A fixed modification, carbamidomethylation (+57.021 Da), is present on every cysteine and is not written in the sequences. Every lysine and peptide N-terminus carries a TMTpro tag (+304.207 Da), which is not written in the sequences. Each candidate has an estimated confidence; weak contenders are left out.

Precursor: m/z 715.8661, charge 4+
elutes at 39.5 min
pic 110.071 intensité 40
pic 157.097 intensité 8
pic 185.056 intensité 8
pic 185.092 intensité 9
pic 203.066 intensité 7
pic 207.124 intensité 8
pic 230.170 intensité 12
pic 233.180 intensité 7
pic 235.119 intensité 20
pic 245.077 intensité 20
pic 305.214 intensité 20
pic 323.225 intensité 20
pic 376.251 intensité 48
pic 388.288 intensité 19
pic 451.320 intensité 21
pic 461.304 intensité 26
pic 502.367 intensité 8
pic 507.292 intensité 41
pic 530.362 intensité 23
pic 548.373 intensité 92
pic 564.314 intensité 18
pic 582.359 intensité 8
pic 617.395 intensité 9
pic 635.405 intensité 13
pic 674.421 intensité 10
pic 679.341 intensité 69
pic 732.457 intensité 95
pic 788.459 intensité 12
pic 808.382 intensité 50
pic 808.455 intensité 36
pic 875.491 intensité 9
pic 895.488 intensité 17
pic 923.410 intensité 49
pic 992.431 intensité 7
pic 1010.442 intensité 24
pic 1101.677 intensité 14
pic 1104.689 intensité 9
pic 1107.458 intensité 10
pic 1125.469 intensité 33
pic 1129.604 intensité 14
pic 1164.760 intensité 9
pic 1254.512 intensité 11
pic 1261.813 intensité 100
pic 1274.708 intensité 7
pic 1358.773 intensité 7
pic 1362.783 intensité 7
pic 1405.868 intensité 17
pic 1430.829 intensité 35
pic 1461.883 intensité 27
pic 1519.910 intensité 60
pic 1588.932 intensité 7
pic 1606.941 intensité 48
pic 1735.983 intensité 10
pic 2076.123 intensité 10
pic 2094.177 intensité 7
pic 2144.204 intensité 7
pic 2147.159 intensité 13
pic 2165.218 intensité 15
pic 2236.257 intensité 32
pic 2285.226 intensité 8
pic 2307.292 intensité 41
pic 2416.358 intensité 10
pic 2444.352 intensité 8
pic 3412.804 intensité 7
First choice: AMGDEDSDESGGGSPKPSPK
Est. probability: 99%
Competing matches: none found
Theoretical neutral mass: 2859.4378 Da
Intensity explained: 64%
Bonds covered: 17 of 19
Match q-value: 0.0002
Protein: Disks large-associated protein 4 (Dlgap4, P97839)
Residues the ladder does not order: G13-S14
Assignments: 1261.813 (y6+), 732.457 (y4+), 548.373 (y2+), 679.341 (b4+), 1519.910 (y10+), 808.382 (b5+), 923.410 (b6+), 1606.941 (y11+), 376.251 (b1+), 507.292 (b2+), 1125.469 (b8+), 1010.442 (b7+), 530.362 (y2-H2O+), 451.320 (y1+), 245.077 (internal DE), 305.214 (whole tag), 564.314 (b3+), 1405.868 (y8+), 635.405 (y3+), 1254.512 (b9+), 1107.458 (b8-H2O+), 1735.983 (y12+), 617.395 (y3-H2O+), 185.092 (internal SP), 1164.760 (y5+), 157.097 (internal SP-CO), 185.056 (internal DS-H2O), 992.431 (b7-H2O+), 1588.932 (y11-H2O+), 203.066 (internal DS)

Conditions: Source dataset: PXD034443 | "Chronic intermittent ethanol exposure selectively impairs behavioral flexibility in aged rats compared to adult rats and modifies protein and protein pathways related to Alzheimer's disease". The sample under study is from Rattus norvegicus. The sample: material: hippocampus; time: aged (70 weeks old at start); tmt mix: ethanol gavage and water gavage rats; fraction: 20. Enzyme used for proteolysis: trypsin. Instrument used: Q Exactive HF.